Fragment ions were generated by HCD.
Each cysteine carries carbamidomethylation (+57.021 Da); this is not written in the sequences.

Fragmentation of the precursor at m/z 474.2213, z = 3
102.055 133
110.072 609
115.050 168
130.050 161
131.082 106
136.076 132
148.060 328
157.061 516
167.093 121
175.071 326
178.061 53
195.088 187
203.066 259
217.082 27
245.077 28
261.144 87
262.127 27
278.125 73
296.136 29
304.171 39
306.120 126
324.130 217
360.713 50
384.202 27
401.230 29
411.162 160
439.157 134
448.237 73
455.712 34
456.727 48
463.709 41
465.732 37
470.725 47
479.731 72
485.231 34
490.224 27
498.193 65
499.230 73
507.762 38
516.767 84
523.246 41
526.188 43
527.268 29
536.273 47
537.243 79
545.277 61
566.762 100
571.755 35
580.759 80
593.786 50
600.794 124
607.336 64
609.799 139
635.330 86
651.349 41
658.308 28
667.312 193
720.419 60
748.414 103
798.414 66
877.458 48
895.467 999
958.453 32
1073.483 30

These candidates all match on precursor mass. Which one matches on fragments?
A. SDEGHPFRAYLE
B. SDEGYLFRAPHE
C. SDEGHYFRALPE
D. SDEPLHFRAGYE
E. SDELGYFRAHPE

Option: A; peptide: SDEGHPFRAYLE. Per candidate, the matched b and y ions number 15 for A, 6 for B, 9 for C, 6 for D and 5 for E.

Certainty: very high
Peak annotations: 102.055 E immonium, 110.072 H immonium, 130.050 y1-H2O+, 136.076 Y immonium, 148.060 y1+, 167.093 int GH-CO, 175.071 a2+, 195.088 int GH, 203.066 b2+, 217.082 int DE-CO, 245.077 int DE, 261.144 y2+, 306.120 int EGH-H2O, 324.130 int EGH, 401.230 int PFR, 439.157 int DEGH, 448.237 y7++, 463.709 b8++, 490.224 b9-H2O++, 498.193 a5+, 499.230 b9++, 507.762 y8-H2O++, 516.767 y8++, 526.188 b5+, 536.273 y9-H2O++, 545.277 y9++, 571.755 b10-H2O++, 580.759 b10++, 600.794 y10-H2O++, 609.799 y10++, 635.330 int PFRAY, 651.349 y5+, 658.308 y11-H2O++, 667.312 y11++, 748.414 int PFRAYL, 798.414 y6+, 877.458 y7-H2O+, 895.467 y7+